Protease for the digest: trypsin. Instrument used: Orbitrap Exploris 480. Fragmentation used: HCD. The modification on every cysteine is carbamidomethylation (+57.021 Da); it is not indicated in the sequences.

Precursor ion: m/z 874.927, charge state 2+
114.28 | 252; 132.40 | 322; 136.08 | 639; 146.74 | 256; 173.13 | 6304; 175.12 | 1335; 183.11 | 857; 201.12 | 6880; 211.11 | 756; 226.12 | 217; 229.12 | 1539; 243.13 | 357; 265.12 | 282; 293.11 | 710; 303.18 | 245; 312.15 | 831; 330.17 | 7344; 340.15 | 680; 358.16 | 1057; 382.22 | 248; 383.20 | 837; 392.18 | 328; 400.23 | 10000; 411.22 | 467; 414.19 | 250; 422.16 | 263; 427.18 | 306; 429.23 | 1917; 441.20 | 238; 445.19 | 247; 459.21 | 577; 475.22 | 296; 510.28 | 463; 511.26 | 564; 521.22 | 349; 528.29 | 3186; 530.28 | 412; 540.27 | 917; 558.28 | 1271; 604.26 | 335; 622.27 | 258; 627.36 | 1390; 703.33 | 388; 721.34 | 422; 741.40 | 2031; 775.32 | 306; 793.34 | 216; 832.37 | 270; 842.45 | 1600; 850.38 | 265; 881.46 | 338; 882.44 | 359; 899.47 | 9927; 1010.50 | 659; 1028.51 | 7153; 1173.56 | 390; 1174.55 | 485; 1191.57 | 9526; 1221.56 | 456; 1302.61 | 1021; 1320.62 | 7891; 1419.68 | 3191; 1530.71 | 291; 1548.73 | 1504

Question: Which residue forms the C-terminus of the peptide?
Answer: Arginine, i.e. R.

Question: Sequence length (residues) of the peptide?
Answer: Number of residues: 15.

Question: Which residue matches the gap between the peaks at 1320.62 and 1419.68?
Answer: The interval measures 99.06 and matches valine (V), residue mass 99.07.

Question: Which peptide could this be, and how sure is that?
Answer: SIEVEYEGTNVQPQR (prob. 0.99)

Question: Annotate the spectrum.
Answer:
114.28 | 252 unassigned; 132.40 | 322 unassigned; 136.08 | 639 imm(Y); 146.74 | 256 unassigned; 173.13 | 6304 a(2); 175.12 | 1335 y(1); 183.11 | 857 b(2)-H2O; 201.12 | 6880 b(2); 211.11 | 756 int EV-H2O; 226.12 | 217 int QP; 229.12 | 1539 int EV; 243.13 | 357 int IE; 265.12 | 282 int EY-CO; 293.11 | 710 int EY; 303.18 | 245 y(2); 312.15 | 831 b(3)-H2O; 330.17 | 7344 b(3); 340.15 | 680 int EVE-H2O; 358.16 | 1057 int EVE; 382.22 | 248 y(3)-H2O; 383.20 | 837 y(3)-NH3; 392.18 | 328 int VEY; 400.23 | 10000 y(3); 411.22 | 467 b(4)-H2O; 414.19 | 250 unassigned; 422.16 | 263 int EYE; 427.18 | 306 unassigned; 429.23 | 1917 b(4); 441.20 | 238 unassigned; 445.19 | 247 unassigned; 459.21 | 577 unassigned; 475.22 | 296 unassigned; 510.28 | 463 y(4)-H2O; 511.26 | 564 y(4)-NH3; 521.22 | 349 int EVEY; 528.29 | 3186 y(4); 530.28 | 412 a(5); 540.27 | 917 b(5)-H2O; 558.28 | 1271 b(5); 604.26 | 335 unassigned; 622.27 | 258 unassigned; 627.36 | 1390 y(5); 703.33 | 388 b(6)-H2O; 721.34 | 422 b(6); 741.40 | 2031 y(6); 775.32 | 306 unassigned; 793.34 | 216 unassigned; 832.37 | 270 b(7)-H2O; 842.45 | 1600 y(7); 850.38 | 265 b(7); 881.46 | 338 y(8)-H2O; 882.44 | 359 y(8)-NH3; 899.47 | 9927 y(8); 1010.50 | 659 y(9)-H2O; 1028.51 | 7153 y(9); 1173.56 | 390 y(10)-H2O; 1174.55 | 485 y(10)-NH3; 1191.57 | 9526 y(10); 1221.56 | 456 b(11); 1302.61 | 1021 y(11)-H2O; 1320.62 | 7891 y(11); 1419.68 | 3191 y(12); 1530.71 | 291 y(13)-H2O; 1548.73 | 1504 y(13)

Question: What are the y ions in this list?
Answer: y1, y2, y3, y4, y5, y6, y7, y8, y9, y10, y11, y12 and y13.

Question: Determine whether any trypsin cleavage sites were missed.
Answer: None present.

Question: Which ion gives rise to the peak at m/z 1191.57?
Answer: m/z 1191.57 is due to y(10), that is, the last 10 residues (YEGTNVQPQR), charge 1+.

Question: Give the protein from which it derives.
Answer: (rape) hypothetical protein (DARMORV10_C06P13640.1, A0A816Q6K0, Brassica napus), residues 24 to 38; it is shared, with other genes numbering 3.